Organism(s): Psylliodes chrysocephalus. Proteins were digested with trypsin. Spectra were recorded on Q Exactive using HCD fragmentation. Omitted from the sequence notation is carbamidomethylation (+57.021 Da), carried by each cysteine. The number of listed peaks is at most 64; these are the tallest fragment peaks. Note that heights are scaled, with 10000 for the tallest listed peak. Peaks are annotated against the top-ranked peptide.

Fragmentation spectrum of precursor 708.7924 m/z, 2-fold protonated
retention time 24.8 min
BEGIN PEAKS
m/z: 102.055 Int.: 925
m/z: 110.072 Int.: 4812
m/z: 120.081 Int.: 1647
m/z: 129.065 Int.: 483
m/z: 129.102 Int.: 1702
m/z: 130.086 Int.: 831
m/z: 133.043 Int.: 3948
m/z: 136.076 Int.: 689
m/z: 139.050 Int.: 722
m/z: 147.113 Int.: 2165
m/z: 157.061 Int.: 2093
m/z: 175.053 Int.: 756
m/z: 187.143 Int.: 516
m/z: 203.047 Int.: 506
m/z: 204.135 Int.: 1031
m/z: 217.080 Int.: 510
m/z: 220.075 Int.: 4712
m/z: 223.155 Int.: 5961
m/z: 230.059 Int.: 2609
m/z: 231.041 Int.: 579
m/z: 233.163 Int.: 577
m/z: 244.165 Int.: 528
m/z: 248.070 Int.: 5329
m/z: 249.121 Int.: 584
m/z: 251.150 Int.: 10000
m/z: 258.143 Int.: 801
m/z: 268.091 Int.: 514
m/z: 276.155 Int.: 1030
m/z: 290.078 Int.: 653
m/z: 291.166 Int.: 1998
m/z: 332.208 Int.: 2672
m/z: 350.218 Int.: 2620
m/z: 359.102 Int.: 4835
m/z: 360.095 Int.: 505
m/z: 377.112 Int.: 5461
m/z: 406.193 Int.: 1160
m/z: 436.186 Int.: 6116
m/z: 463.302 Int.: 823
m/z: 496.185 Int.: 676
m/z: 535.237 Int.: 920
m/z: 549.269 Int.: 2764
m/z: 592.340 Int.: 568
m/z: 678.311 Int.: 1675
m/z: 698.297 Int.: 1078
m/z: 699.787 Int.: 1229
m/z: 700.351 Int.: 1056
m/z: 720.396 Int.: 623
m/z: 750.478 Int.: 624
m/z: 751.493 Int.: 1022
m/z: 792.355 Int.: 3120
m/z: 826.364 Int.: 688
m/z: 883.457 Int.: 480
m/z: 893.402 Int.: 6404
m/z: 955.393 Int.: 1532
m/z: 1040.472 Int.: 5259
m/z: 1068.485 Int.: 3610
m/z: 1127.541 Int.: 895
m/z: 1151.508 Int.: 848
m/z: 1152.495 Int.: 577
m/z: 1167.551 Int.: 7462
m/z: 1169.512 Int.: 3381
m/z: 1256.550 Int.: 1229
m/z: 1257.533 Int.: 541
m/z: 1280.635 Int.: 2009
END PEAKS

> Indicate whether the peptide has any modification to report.
No, none.

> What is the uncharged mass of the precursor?
1415.570 Da, obtained as 2 × (m/z − 1.00728).

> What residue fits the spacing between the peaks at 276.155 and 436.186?
Gap 160.031: cysteine (C) with carbamidomethylation, residue mass 160.031.

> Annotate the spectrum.
y(7) = 893.402, y(3) = 436.186, b(3) = 377.112, b(2) = 248.070, y(8) = 1040.472, b(3)-H2O = 359.102, a(2) = 220.075, a(1) = 133.043, y(9) = 1169.512, y(6) = 792.355, y(4) = 549.269, b(2)-H2O = 230.059, y(1) = 147.113, y(1)-H2O = 129.102, y(5) = 678.311, imm. F = 120.081, y(10) = 1256.550, parent-H2O 2+ = 699.787, y(2) = 276.155, imm. E = 102.055, y(9)-H2O = 1151.508, y(1)-NH3 = 130.086, y(2)-H2O = 258.143, internal-CE = 290.078, internal-FT = 249.121, y(9)-NH3 = 1152.495, internal-SE = 217.080

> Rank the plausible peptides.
{"CSEFTNEICEK": 0.99}
Looks chimeric with: HLVLEQYEDSGK [z=2] - y(2) = 204.135, b(2) = 251.150, y(3) = 291.166, b(3) = 350.218, y(4) = 406.193, b(4) = 463.302, y(5) = 535.237, y(6) = 698.297, y(8) = 955.393, y(9) = 1068.485, b(9) = 1127.541, y(10) = 1167.551, y(11) = 1280.635